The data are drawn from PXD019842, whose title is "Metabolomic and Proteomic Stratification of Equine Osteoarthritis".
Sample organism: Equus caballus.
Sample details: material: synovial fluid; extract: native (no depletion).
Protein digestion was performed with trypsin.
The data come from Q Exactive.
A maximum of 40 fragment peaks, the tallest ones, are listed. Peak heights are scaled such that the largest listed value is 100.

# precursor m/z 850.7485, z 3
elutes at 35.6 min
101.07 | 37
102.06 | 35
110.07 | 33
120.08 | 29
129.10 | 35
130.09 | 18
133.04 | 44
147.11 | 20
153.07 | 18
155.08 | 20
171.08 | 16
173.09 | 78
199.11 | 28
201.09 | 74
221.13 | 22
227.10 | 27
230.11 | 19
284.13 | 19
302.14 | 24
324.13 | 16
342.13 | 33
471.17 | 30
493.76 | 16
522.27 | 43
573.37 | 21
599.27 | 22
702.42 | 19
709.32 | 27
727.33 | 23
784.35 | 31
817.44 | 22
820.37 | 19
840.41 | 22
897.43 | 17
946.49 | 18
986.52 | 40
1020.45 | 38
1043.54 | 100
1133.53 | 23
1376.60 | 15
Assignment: AETFTFHADIC[Carbamidomethyl]TLPEDEK[Carbamidomethyl]QIK (0.70) / another sequence or form (0.30)
Measured neutral mass: 2549.224 Da
Annotated peaks: y_8 (1043.54), a_2 (173.09), b_2 (201.09), imm(C(cam)) (133.04), y_8 2+ (522.27), b_9 (1020.45), imm(Q) (101.07), y_1-H2O (129.10), imm(E) (102.06), int. PED (342.13), imm(H) (110.07), int. PEDEK[Carbamidomethyl]Q (784.35), int. PEDE (471.17), imm(F) (120.08), int. PE-CO (199.11), int. PE (227.10), b_3 (302.14), b_10 (1133.53), y_6 (817.44), y_4 (573.37), y_1 (147.11), b_3-H2O (284.13), y_5 (702.42), y_7 (946.49), y_1-NH3 (130.09), int. HAD (324.13), b_12-H2O (1376.60)